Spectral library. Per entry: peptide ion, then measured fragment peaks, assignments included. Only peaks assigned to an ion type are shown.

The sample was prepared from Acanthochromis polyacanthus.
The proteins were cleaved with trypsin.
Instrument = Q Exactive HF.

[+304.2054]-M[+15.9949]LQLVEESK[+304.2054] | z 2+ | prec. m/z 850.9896
(451.316, 100) y1 / (452.247, 77) b1 / (305.211, 67) tag ion / (538.349, 62) y2 / (629.389, 49) b3-CH4SO / (742.478, 43) b4-CH4SO / (796.438, 42) y4 / (818.994, 38) precursor-CH4SO++ / (841.544, 36) b5-CH4SO / (895.502, 33) y5
(693.388, 33) b3 / (565.331, 32) b2 / (667.391, 30) y3 / (806.481, 28) b4 / (1136.644, 23) y7 / (905.541, 21) b5 / (970.587, 20) b6-CH4SO / (501.330, 20) b2-CH4SO / (1099.627, 16) b7-CH4SO / (537.334, 15) a2
(1249.730, 15) y8
Est. probability: 0.99

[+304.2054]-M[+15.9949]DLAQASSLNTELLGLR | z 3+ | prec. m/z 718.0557
(175.119, 100) y1 / (567.273, 96) b2 / (915.527, 73) y8 / (751.395, 68) b4 / (680.357, 67) b3 / (345.225, 50) y3 / (879.455, 49) b5 / (101.072, 45) imm(Q) / (801.487, 42) y7 / (200.103, 38) internal AQ
(571.395, 35) y5 / (1202.679, 32) y11 / (305.210, 31) tag ion / (700.437, 28) y6 / (1115.641, 27) y10 / (458.309, 27) y4 / (1028.613, 26) y9 / (898.509, 26) y8-NH3 / (503.277, 24) b2-CH4SO / (452.248, 22) b1
(201.124, 18) internal SL / (1106.548, 17) b8-H2O / (897.526, 17) y8-H2O / (158.093, 16) y1-NH3 / (687.400, 15) b4-CH4SO / (216.098, 15) internal NT / (1273.711, 15) y12 / (173.129, 14) internal SL-CO / (616.360, 13) b3-CH4SO / (950.497, 13) b6
(288.204, 12) y2
Est. probability: 0.99

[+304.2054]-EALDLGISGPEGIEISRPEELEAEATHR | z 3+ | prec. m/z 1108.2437
(434.253, 100) b1 / (733.401, 86) b4 / (175.119, 77) y1 / (505.291, 52) b2 / (618.375, 34) b3 / (484.263, 31) y4 / (1295.662, 27) y24++ / (903.507, 26) b6 / (846.484, 25) b5 / (1281.609, 23) y11
(1016.595, 23) b7 / (684.343, 22) y6 / (1239.131, 13) y23++ / (110.072, 13) imm(H) / (1154.076, 12) y21++ / (406.259, 10) a1 / (1103.630, 10) b8 / (1353.180, 9) y25++ / (1055.526, 8) y9 / (968.988, 8) y17++
(305.211, 8) tag ion / (1409.707, 8) y26++ / (926.463, 8) y8 / (477.294, 8) a2 / (590.376, 8) a3 / (312.177, 7) y2 / (1110.544, 7) y20++ / (819.416, 6) y14++ / (1160.637, 5) b9 / (1386.742, 5) b11
(1102.558, 4) precursor-NH3+++ / (284.123, 3) internal GPE / (1082.034, 3) y19++
Est. probability: 0.99

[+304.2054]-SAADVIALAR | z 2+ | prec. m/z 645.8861
(175.119, 100) y1 / (642.430, 50) y6 / (649.341, 26) b4 / (392.243, 24) b1 / (899.531, 24) y9 / (748.409, 23) b5 / (158.093, 15) y1-NH3 / (828.487, 15) y8 / (229.130, 14) y2-NH3 / (932.530, 12) b7
(757.453, 11) y7 / (861.493, 11) b6 / (463.283, 10) b2 / (112.087, 10) imm(R-NH3) / (246.156, 10) y2 / (430.277, 6) y4 / (543.361, 6) y5 / (534.317, 5) b3 / (342.214, 4) y3-NH3 / (359.240, 4) y3
Est. probability: 0.99

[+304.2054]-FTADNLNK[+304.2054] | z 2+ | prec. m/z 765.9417
(452.277, 100) b1 / (451.317, 97) y1 / (305.210, 83) tag ion / (739.390, 56) b4 / (565.358, 47) y2 / (1079.594, 38) y7 / (853.431, 38) b5 / (1080.573, 37) b7 / (424.283, 34) a1 / (792.485, 32) y4
(553.327, 29) b2 / (966.525, 19) b6 / (535.316, 17) b2-H2O / (978.551, 17) y6 / (624.367, 17) b3 / (907.515, 14) y5 / (678.442, 14) y3
Est. probability: 0.99